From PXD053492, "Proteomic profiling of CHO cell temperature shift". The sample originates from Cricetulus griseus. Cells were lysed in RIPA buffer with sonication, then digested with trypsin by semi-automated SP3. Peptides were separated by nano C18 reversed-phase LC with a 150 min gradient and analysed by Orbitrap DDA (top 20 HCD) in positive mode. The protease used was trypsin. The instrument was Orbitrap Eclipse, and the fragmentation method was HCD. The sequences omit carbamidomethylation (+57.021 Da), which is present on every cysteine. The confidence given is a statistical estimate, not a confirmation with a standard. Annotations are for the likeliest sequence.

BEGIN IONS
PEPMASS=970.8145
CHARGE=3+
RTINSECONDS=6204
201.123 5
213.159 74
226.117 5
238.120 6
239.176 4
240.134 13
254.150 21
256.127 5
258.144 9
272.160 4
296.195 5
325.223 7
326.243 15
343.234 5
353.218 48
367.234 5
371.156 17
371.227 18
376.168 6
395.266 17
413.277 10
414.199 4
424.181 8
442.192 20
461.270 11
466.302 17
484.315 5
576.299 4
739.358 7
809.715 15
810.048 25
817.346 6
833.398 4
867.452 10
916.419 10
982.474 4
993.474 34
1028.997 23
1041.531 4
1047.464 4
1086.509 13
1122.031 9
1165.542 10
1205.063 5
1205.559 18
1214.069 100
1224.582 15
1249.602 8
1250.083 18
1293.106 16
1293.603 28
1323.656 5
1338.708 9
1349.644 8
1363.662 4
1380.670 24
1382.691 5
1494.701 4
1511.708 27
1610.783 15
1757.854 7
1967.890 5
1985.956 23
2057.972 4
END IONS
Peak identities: 461.270 y(4) | 576.299 y(5) | 739.358 y(6) | 867.452 y(7) | 982.474 y(8) | 1224.582 y(10) | 1323.656 y(11) | 1380.670 y(12) | 1511.708 y(13) | 1610.783 y(14) | 1757.854 y(15) | 1985.956 y(17) | 993.474 y(17)(2+) | 1028.997 y(18)(2+) | 1086.509 y(19)(2+) | 1122.031 y(20)(2+) | 1165.542 y(21)(2+) | 1214.069 y(22)(2+) | 1249.602 y(23)(2+) | 1293.106 y(24)(2+) | 1349.644 y(25)(2+) | 213.159 b(2) | 326.243 b(3) | 413.277 b(4) | 484.315 b(5) | 1382.691 b(26)(2+) | 1363.662 y(12)-17 | 1494.701 y(13)-17 | 1205.063 y(22)-18(2+) | 1205.559 y(22)-17(2+) | 395.266 b(4)-18 | 466.302 b(5)-18 | 201.123 internal IS | 238.120 internal SAP-18 | 254.150 internal ISA-18 | 256.127 internal SAP | 272.160 internal ISA | 371.156 internal PSAD | 376.168 internal PMF | 442.192 internal PSADA | 1293.603 y(24)(2+) 13C
Plausible peptides:
- VIISAPSADAPMFVMGVNQDKYDNSLK: confident
Modified residues: none
Elemental formula: C128H204N32O41S2
Mass error: -3.0 ppm
Backbone bonds with an ion: 21 of 26
Precursor neutral mass: 2909.422 Da